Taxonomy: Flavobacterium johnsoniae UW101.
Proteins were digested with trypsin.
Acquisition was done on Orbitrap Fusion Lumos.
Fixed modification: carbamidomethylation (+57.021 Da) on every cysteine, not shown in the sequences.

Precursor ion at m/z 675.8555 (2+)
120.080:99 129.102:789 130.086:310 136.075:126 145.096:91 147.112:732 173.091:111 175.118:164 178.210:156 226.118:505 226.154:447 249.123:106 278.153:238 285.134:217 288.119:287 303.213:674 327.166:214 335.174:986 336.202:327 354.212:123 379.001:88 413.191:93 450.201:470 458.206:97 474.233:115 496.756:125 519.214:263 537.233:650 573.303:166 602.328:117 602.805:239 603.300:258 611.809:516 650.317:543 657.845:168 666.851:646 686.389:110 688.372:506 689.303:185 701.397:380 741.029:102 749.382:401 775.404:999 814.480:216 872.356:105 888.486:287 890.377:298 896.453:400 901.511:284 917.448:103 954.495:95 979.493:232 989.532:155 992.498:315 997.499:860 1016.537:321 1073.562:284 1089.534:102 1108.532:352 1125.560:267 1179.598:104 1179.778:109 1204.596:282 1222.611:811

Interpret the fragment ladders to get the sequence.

The precursor, m/z 675.8555 with charge state 2+, has neutral mass 1349.696 Da.

y series from the C-terminal end, starting value H2O + H+ (19.018):
y1 147.112: +128.094 = K
y2 278.153: +131.041 = M
y3 335.174: +57.021 = G
y4 450.201: +115.027 = tentatively D
y5 537.233: +87.032 = S
y6 650.317: +113.084 = L/I
y7 749.382: +99.065 = V
y8 896.453: +147.071 = F
y9 997.499: +101.046 = T
y10 1125.560: +128.061 = Q
y11 1222.611: +97.051 = P
From the last y ion to the intact peptide (MH+): 128.09 = K

Stepping through the b ions from the N-terminus, beginning from a proton (1.007):
b2 226.154: +225.147 = a gap that fits K + P (order open)
b3 354.212: +128.058 = Q
b5 602.328: +248.116 = a gap that fits F + T (order open)
b6 701.397: +99.069 = V
b7 814.480: +113.083 = L/I
b8 901.511: +87.031 = S
b9 1016.537: +115.026 = tentatively D
b10 1073.562: +57.025 = G
b11 1204.596: +131.034 = M
What is left from the last b ion to MH+ less water: 128.10 = K

From these steps alone: KPQTFVLS[gap 115.026]GMK. Leu and Ile weigh the same, so both are written L.

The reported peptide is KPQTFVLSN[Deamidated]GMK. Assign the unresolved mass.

115.026 = N[Deamidated] (calculated 115.027)
Total: 1349.701 Da calculated, 1349.696 Da from the precursor.

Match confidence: 99%
Labelled peaks: y(1) at 147.112; y(2) at 278.153; y(3) at 335.174; y(4) at 450.201; y(5) at 537.233; y(6) at 650.317; y(7) at 749.382; y(8) at 896.453; y(9) at 997.499; y(10) at 1125.560; y(11) at 1222.611; y(11)²⁺ at 611.809; b(2) at 226.154; b(3) at 354.212; b(5) at 602.328; b(6) at 701.397; b(7) at 814.480; b(8) at 901.511; b(9) at 1016.537; b(10) at 1073.562; b(11) at 1204.596; b(11)²⁺ at 602.805; y(1)-H2O at 129.102; y(1)-NH3 at 130.086; y(9)-H2O at 979.493; y(10)-NH3 at 1108.532; y(11)-NH3²⁺ at 603.300; b(3)-H2O at 336.202; precursor-H2O²⁺ at 666.851; int PQ at 226.118; int TF at 249.123; int PQT at 327.166; int PQTF at 474.233; int PQTFV at 573.303; int PQTFVL at 686.389; Imm-F at 120.080